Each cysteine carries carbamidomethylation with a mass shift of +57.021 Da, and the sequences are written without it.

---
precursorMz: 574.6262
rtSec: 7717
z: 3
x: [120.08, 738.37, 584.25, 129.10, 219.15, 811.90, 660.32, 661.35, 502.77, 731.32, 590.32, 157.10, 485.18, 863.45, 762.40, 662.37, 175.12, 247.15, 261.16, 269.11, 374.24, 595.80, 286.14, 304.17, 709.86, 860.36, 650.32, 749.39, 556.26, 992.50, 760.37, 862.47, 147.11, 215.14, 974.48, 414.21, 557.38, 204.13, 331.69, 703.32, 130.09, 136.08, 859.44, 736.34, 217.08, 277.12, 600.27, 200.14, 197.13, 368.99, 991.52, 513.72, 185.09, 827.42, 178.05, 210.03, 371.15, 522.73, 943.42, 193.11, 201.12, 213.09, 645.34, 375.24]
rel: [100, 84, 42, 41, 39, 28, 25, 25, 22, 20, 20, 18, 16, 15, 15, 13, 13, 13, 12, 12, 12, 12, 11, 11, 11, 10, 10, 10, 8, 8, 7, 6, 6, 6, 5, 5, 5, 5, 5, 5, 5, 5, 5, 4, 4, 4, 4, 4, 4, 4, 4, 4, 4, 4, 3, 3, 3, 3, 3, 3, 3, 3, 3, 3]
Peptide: VFGVEADQVDSLMRR (99%)
Elemental formula: C73H120N22O24S; Error: +0.1 ppm; Observed mass: 1720.857 Da
Ions assigned:
F immonium: 120.08
int. GV-CO: 129.10
int. GV: 157.10
y1: 175.12
int. SL: 201.12
a2: 219.15
b2: 247.15
int. GVE: 286.14
b3: 304.17
y5^2: 331.69
y8^2: 502.77
y10^2: 595.80
y11^2: 660.32
y5: 662.37
y12^2: 709.86
y13^2: 738.37
y6-NH3: 760.37
y14^2: 811.90
y7-NH3: 859.44
Probably co-isolated: HMTDVFETTASELGGK [z=3] - y1 147.11, y2 204.13, y3 261.16, b2 269.11, y4 374.24, b4 485.18, b5 584.25, y6 590.32, y7 661.35, b6 731.32, y8 762.40, b7 860.36, y9 863.45

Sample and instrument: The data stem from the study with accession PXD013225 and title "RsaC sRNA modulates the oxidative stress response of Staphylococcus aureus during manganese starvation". Species: Staphylococcus aureus. Experimental condition: material: cytoplasmic proteins; method: label-free nanoLC-MS/MS. Peptides were generated by digestion with trypsin.